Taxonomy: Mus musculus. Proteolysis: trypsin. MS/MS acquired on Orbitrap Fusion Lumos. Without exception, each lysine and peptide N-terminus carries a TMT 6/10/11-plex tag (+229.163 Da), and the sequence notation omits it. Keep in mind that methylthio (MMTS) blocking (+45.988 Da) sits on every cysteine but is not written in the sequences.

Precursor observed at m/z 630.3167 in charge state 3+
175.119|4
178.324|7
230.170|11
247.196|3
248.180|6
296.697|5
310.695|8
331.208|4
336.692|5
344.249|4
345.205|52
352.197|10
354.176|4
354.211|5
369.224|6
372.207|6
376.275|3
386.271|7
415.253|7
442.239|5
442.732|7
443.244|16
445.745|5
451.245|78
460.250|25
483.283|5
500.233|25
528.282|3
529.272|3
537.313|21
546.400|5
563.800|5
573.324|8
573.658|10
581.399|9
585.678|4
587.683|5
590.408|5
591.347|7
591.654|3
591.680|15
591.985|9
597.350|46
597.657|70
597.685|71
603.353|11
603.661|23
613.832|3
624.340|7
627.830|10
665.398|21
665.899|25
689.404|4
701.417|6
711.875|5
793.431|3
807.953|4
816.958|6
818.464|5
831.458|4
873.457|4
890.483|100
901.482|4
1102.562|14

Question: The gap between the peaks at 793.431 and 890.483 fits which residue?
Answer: A difference of 97.052 is observed; it matches proline (P), residue mass 97.053.

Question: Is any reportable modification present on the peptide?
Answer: Yes. To report: phosphorylation on S4.

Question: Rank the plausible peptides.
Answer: RPHS(+79.97)PDPGAQPAPPR
P(correct): 99%

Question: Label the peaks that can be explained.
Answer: 175.12 -> y1; 230.17 -> whole tag; 310.70 -> b3^2; 345.21 -> b4-98^2; 352.20 -> y3-17; 354.18 -> int PGAQ; 369.22 -> y3; 386.27 -> b1; 445.75 -> y9^2; 451.25 -> b6-98^2; 500.23 -> b6^2; 528.28 -> b8-98^2; 537.31 -> y5; 563.80 -> b9-98^2; 597.66 -> prec-98^3; 603.35 -> b3-17; 627.83 -> b10-98^2; 689.40 -> b4-98; 711.88 -> b12-98^2; 793.43 -> y8; 873.46 -> y9-17; 890.48 -> y9; 901.48 -> b6-98; 1102.56 -> y11

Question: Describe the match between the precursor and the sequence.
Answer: From the calculated m/z, 630.3175, an error of -1.3 ppm follows.

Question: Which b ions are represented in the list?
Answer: b1, b3 and b6.